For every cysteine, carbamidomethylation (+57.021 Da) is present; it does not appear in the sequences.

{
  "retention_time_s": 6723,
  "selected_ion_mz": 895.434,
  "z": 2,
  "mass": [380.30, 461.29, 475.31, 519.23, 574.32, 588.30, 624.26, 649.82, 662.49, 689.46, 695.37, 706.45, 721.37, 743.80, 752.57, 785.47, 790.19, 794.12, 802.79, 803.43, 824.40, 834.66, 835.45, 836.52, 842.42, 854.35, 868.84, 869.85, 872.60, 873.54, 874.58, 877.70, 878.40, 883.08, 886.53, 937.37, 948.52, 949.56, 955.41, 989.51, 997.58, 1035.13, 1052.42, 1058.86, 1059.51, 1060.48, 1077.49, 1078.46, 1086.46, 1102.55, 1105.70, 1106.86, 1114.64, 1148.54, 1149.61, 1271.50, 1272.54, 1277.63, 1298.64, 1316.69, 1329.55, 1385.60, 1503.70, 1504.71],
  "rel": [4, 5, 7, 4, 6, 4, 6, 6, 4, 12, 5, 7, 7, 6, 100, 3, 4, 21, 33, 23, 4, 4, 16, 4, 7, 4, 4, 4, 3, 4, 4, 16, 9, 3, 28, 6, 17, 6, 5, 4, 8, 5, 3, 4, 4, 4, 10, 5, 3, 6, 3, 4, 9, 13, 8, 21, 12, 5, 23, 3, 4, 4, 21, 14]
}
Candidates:
1. GQTPEEAELNFLENAK - 99%
Mods: none
Formula: C77H120N20O29
Matched intensity: 59%
Neutral mass: 1788.853 Da
Annotation: y4 = 461.29 | y5 = 574.32 | b6-18 = 624.26 | b7-18 = 695.37 | y6 = 721.37 | y13^2 = 752.57 | y14-18^2 = 794.12 | y14^2 = 802.79 | b8-18 = 824.40 | y7 = 835.45 | y7 iso1 = 836.52 | b8 = 842.42 | precursor-18^2 = 886.53 | b9-18 = 937.37 | y8 = 948.52 | y8 iso1 = 949.56 | b9 = 955.41 | b10-17 = 1052.42 | y9-18 = 1059.51 | y9 = 1077.49 | y9 iso1 = 1078.46 | y10 = 1148.54 | y10 iso1 = 1149.61 | y11 = 1277.63 | b12 = 1329.55 | y13 = 1503.70 | y13 iso1 = 1504.71

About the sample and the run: The biological source of the sample is Magallana gigas. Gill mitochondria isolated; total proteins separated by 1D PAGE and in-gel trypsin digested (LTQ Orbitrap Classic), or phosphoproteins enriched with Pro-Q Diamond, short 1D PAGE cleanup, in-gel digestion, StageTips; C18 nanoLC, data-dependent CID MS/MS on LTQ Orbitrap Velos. Sample conditions: material: gill mitochondria; extract: phosphoprotein-enriched mitochondrial proteins. Protein cleavage by trypsin. For these spectra the fragmentation method was CID. The fragment scans are low resolution (about ±0.5 m/z).